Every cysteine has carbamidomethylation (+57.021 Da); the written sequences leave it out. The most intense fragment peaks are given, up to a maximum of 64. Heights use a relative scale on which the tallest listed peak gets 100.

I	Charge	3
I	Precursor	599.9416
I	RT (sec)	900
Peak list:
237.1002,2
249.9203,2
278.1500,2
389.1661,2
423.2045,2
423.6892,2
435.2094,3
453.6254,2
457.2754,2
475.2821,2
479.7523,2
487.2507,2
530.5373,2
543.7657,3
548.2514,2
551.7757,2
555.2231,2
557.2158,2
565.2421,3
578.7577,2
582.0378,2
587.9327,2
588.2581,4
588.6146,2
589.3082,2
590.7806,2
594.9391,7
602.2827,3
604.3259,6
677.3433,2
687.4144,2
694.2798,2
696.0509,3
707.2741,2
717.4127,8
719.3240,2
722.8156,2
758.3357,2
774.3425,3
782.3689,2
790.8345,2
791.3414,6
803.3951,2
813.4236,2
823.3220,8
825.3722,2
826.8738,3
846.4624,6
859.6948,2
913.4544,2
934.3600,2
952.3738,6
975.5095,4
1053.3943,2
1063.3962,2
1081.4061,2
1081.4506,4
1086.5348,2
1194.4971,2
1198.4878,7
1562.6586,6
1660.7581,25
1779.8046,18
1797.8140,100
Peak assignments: y4 = 475.2821, y5 +E = 604.3259, y6 +L = 717.4127, y7 +E = 846.4624, y8 +E = 975.5095, y13²⁺ = 782.3689, y14 +P = 1660.7581, b5 = 565.2421, b6 +E = 694.2798, b7 +E = 823.3220, b8 +E = 952.3738, b9 +E = 1081.4061, b10 +L = 1194.4971, b13²⁺ +EKE = 790.8345, y4-H2O = 457.2754, y9-H2O = 1086.5348, y9-H2O²⁺ = 543.7657, b8-H2O = 934.3600, b9-H2O = 1063.3962, b13-H2O = 1562.6586, precursor = 1797.8140
Candidate: HPQDSEEEELEKEAK
Chance of being right: 0.99
Lower-ranked matches: none
Chemical formula: C74H116N20O32
Calculated monoisotopic mass: 1796.8065 Da
Precursor error: -1.9 ppm
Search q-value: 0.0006

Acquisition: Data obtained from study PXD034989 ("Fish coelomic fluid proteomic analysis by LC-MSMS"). Conditions of this sample: organism: Oncorhynchus mykiss. The protease here was trypsin. The measurements were made on timsTOF Pro.